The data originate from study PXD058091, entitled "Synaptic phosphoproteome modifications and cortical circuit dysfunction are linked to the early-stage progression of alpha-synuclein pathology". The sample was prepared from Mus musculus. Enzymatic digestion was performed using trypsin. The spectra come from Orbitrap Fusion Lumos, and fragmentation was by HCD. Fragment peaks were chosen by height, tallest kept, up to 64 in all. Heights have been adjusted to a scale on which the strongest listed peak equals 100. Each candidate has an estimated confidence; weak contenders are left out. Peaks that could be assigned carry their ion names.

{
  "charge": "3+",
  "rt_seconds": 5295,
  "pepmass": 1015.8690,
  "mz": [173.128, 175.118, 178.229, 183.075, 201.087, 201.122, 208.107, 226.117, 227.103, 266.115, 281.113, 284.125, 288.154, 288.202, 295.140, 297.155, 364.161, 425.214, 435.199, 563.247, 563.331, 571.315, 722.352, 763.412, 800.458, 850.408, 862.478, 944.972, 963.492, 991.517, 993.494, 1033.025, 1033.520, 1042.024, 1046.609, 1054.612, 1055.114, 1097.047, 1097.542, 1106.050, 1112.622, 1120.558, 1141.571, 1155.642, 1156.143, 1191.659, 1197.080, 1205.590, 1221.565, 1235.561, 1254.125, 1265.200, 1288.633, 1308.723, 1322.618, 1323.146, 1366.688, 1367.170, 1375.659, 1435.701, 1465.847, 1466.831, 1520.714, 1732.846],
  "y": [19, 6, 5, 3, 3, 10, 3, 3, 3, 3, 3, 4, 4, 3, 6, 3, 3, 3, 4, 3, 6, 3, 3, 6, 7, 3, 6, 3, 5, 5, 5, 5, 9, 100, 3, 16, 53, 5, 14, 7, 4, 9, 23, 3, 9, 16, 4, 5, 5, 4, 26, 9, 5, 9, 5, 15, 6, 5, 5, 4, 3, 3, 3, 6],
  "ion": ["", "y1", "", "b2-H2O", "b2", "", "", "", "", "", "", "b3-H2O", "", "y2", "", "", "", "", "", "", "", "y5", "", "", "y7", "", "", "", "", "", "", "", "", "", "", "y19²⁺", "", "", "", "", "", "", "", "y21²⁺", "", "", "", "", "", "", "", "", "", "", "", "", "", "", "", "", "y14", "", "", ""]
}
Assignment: EATESFASDPILYRPVAVALDTKGPEIR
Probability: 90%
Other candidates: none in contention
Molecular formula: C136H217N35O44; Theoretical neutral mass: 3044.5819 Da; Mass error: +1.1 ppm; Cleavages seen: 8 of 27; Protein: Pyruvate kinase PKM (Pkm, P52480); Residues: 93-120; Neutral mass: 3044.585 Da